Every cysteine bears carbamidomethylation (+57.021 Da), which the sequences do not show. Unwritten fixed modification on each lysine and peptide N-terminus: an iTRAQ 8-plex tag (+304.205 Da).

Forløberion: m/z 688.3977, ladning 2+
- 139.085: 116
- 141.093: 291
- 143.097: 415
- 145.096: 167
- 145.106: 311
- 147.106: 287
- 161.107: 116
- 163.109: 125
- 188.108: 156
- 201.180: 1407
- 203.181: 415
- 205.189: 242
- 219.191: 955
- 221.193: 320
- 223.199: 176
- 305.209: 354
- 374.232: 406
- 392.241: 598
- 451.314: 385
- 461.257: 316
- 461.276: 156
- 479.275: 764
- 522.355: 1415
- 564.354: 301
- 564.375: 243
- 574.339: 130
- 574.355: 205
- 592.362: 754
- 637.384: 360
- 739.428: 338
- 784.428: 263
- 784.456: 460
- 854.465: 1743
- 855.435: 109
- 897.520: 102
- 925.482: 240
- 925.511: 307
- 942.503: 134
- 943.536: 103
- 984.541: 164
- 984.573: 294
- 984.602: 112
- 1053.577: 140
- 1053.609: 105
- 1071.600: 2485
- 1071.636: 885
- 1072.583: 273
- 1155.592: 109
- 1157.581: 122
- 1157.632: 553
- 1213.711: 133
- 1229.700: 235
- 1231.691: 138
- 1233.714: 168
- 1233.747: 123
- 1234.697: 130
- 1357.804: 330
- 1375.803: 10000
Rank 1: SSLFDAK
Reliability: 0.60
Not ruled out: SSIFDAK (0.35)
Leucine and isoleucine cannot be told apart here.
Ions assigned (best match): 451.314 y1+ | 522.355 y2+ | 637.384 y3+ | 784.456 y4+ | 897.520 y5+ | 984.573 y6+ | 392.241 b1+ | 479.275 b2+ | 592.362 b3+ | 739.428 b4+ | 854.465 b5+ | 925.482 b6+ | 461.257 b2-H2O+ | 574.355 b3-H2O+ | 564.375 a3+ | 1375.803 p+

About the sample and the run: This one is from Arachis hypogaea. The sample: run type: fraction series; material: shell; extract: high-pH reversed-phase peptide fraction; itraq channels: mixed treatment conditions. The peptides come from proteins digested with trypsin. The measurements were made on TripleTOF 5600.